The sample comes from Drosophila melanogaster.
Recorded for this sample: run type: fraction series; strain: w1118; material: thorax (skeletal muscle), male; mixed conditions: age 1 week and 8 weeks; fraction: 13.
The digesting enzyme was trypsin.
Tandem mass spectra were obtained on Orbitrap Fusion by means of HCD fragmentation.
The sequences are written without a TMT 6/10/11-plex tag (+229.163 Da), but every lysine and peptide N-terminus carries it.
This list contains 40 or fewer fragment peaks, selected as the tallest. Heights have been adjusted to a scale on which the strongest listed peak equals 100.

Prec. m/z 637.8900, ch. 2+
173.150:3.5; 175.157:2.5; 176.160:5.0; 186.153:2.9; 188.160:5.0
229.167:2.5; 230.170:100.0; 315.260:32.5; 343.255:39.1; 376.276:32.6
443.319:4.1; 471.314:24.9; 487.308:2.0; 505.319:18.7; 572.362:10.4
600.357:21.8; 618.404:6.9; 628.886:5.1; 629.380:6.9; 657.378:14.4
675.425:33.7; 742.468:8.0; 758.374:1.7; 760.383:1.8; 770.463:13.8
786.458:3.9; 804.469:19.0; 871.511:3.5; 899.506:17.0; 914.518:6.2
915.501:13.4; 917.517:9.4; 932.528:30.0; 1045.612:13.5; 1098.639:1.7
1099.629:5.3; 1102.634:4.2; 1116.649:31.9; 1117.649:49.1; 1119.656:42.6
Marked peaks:
ion	m/z
y(1) +K	376.276
y(2) +E	505.319
y(3) +L	618.404
y(4) +G	675.425
y(5) +E	804.469
y(6) +Q	932.528
b(1) +I	343.255
b(2) +Q	471.314
b(3) +E	600.357
b(4) +G	657.378
b(5) +L	770.463
b(6) +E	899.506
y(2)-H2O	487.308
y(5)-H2O	786.458
y(6)-H2O	914.518
y(6)-NH3	915.501
a(1)	315.260
a(2)	443.319
a(3)	572.362
a(5)	742.468
a(6)	871.511
precursor-H2O^2	628.886
precursor-NH3^2	629.380
whole tag	230.170
First choice: IQEGLEK
Probability correct: 0.99
Modified residues: only the fixed ones; Calculated mass: 1273.7647 Da; Mass error: +0.5 ppm; Explained intensity: 72%; Backbone bonds with an ion: 6 of 6; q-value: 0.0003; Order taken from the database: none